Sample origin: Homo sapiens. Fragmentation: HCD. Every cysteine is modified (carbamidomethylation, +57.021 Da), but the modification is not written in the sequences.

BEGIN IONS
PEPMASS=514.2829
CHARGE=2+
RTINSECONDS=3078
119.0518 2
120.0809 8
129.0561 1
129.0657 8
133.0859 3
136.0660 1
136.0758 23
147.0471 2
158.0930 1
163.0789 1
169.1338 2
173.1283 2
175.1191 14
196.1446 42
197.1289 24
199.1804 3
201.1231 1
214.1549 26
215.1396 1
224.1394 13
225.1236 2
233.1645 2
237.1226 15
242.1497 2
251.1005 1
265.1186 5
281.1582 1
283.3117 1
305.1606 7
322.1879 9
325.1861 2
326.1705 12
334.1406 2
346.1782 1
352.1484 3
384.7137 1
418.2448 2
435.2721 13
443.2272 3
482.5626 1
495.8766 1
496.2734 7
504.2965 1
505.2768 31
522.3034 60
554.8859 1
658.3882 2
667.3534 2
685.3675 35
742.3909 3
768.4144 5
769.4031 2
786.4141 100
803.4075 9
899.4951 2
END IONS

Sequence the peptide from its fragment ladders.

For the precursor at m/z 514.2829 in charge state 2+, the neutral mass is 1026.551 Da.

Series: y; read from: C-terminus; start: water plus a proton (19.018):
y1 175.1191: +156.1013 = R
y2 322.1879: +147.0688 = F
y3 435.2721: +113.0842 = L/I
y4 522.3034: +87.0313 = S
y5 685.3675: +163.0641 = Y
y6 786.4141: +101.0466 = T
y7 899.4951: +113.0810 = L/I
From the end of the y ladder to the whole peptide (MH+): 128.06 = Q

The match is the peptide QITYSLFR. Its calculated mass is 1026.550 Da. The ladders do not distinguish L from I.

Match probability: 99%
Explained peaks:
120.08: Imm-F
136.08: Imm-Y
158.09: y1-NH3
173.13: int SL-CO
175.12: y1
197.13: int IT-H2O
201.12: int SL
214.15: a2
215.14: int IT
224.14: b2-H2O
225.12: b2-NH3
237.12: int TY-CO
242.15: b2
251.10: int YS
265.12: int TY
305.16: y2-NH3
322.19: y2
325.19: b3-H2O
326.17: b3-NH3
334.14: int TYS-H2O
352.15: int TYS
418.24: y3-NH3
435.27: y3
504.30: y4-H2O
505.28: parent-H2O++
522.30: y4
667.35: y5-H2O
685.37: y5
786.41: y6
899.50: y7